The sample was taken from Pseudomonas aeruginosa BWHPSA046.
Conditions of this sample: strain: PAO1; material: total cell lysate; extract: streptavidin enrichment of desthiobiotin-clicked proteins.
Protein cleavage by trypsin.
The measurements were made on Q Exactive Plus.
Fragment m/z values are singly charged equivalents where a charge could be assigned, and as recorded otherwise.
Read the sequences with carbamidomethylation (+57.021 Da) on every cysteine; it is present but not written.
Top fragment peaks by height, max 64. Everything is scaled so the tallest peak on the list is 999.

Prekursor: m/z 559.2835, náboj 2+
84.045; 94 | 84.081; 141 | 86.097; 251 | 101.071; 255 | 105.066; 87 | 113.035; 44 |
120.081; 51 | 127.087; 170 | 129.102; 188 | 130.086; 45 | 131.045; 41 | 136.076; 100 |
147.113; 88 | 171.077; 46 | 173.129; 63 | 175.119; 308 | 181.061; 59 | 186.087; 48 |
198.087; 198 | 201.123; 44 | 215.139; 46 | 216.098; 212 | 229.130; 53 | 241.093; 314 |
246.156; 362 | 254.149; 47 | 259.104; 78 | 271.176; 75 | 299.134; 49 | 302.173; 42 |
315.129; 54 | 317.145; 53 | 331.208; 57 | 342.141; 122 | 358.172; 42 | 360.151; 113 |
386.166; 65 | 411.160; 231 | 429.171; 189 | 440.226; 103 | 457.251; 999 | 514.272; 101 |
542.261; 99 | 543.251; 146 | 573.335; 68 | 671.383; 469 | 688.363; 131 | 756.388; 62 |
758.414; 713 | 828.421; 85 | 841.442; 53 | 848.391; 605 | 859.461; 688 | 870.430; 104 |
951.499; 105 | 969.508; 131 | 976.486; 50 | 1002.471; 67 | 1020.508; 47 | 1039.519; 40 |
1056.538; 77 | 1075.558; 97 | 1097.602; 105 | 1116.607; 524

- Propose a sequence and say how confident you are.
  {"[Carbamyl]-SQTSLTPGQR": "90%"}

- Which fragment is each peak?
  84.045 = imm(Q-NH3) | 86.097 = imm(L/I) | 101.071 = imm(Q) | 131.045 = b1 | 173.129 = internal-SL-CO | 175.119 = y1 | 186.087 = internal-GQ | 201.123 = internal-SL | 215.139 = internal-LT | 241.093 = b2-H2O | 259.104 = b2 | 299.134 = internal-QTS-H2O | 302.173 = internal-TSL | 317.145 = internal-QTS | 342.141 = b3-H2O | 360.151 = b3 | 429.171 = b4-H2O | 440.226 = y4-NH3 | 457.251 = y4 | 542.261 = b5-H2O | 671.383 = y6 | 758.414 = y7 | 859.461 = y8 | 969.508 = y9-H2O